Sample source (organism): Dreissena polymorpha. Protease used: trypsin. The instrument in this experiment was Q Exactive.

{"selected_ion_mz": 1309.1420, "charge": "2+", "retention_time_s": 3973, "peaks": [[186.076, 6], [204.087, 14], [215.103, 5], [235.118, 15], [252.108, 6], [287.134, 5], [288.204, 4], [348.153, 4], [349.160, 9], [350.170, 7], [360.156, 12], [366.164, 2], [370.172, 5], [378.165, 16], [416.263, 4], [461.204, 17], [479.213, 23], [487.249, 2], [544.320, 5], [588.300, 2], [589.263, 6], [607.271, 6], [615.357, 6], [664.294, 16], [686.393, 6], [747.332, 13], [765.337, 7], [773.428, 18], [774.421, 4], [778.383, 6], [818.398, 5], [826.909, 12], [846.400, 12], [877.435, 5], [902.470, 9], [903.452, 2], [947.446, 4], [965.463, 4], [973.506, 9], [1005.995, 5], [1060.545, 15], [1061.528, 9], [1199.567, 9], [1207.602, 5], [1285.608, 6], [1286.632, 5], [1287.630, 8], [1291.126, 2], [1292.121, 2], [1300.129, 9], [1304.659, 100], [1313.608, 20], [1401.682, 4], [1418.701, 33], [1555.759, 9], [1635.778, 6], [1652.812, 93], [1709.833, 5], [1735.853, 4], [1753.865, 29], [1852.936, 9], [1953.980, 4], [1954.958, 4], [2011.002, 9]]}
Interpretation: (ac)-ATYTQGTVTPHNPFSAESAAQQLR
How sure: 0.99
Other possibilities: none in contention
Modifications: acetylation on the N-terminus | Elemental formula: C113H173N33O39 | Monoisotopic mass: 2616.2568 Da | Precursor error: +4.8 ppm | Matched intensity: 91% | Backbone bonds with an ion: 21 of 23 | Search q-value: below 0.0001 | Observed mass: 2616.269 Da | Order taken from the database: A1-T2, L23-R24
Peak annotations: 288.204 [y2 +LR], 416.263 [y3 +Q], 544.320 [y4 +Q], 615.357 [y5 +A], 686.393 [y6 +A], 773.428 [y7 +S], 902.470 [y8 +E], 973.506 [y9 +A], 1060.545 [y10 +S], 1207.602 [y11 +F], 1304.659 [y12 +P], 1418.701 [y13 +N], 1555.759 [y14 +H], 778.383 [y14^2], 1652.812 [y15 +P], 826.909 [y15^2], 1753.865 [y16 +T], 877.435 [y16^2], 1852.936 [y17 +V], 1953.980 [y18 +T], 2011.002 [y19 +G], 1005.995 [y19^2], 215.103 [b2 +(ac)-AT], 378.165 [b3 +Y], 479.213 [b4 +T], 607.271 [b5 +Q], 664.294 [b6 +G], 765.337 [b7 +T], 965.463 [b9 +VT], 1199.567 [b11 +PH], 1313.608 [b12 +N], 1287.630 [y12-17], 1401.682 [y13-17], 1635.778 [y15-17], 818.398 [y15-17^2], 1735.853 [y16-18], 1061.528 [y20-17^2], 360.156 [b3-18], 461.204 [b4-18], 589.263 [b5-18], 747.332 [b7-18], 846.400 [b8-18], 947.446 [b9-18], 350.170 [a3], 1300.129 [p-18^2], 235.118 [int PH], 252.108 [int HN], 287.134 [int TQG], 348.153 [int TYT-18], 349.160 [int PHN], 366.164 [int TYT]